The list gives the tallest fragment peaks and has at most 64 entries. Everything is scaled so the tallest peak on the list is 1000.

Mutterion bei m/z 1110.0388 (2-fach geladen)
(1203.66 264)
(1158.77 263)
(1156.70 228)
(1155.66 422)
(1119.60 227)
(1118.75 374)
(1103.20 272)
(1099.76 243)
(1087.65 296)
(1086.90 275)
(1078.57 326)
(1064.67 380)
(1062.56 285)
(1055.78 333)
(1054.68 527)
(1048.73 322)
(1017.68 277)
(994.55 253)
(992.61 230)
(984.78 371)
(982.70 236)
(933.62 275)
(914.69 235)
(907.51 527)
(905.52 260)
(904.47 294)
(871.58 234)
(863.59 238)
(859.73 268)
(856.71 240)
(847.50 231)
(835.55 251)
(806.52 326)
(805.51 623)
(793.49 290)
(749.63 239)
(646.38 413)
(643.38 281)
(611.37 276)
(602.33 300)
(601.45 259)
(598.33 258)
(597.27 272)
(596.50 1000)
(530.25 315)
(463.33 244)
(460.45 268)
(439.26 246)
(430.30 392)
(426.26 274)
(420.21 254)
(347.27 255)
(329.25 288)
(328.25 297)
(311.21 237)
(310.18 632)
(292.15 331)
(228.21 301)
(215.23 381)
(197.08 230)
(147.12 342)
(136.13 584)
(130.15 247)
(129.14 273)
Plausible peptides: {"LTIYQQDAMTFNFGELAEK": "99%"}
PTMs: none
Molecular formula: C100H151N23O32S
Theoretical neutral mass: 2218.0616 Da
Precursor error: +0.6 ppm
Backbone bonds with an ion: 11 of 18
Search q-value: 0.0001
Neutral mass: 2218.063 Da
Labelled peaks: y1-H2O at 129.14 | immonium Y at 136.13 | y1 at 147.12 | b2 at 215.23 | b3 at 328.25 | y3 at 347.27 | y4 at 460.45 | a4 at 463.33 | b5-H2O at 601.45 | b5-NH3 at 602.33 | y6 at 646.38 | y7 at 793.49 | y8 at 907.51 | b8 at 933.62 | y9 at 1054.68 | y9 iso1 at 1055.78 | b9 at 1064.67 | y10 at 1155.66 | y10 iso1 at 1156.70

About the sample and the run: Peptides were generated by digestion with trypsin. Spectra were acquired by HCD fragmentation; the instrument was Orbitrap Fusion. Expect fragment mass errors of up to 0.5 m/z.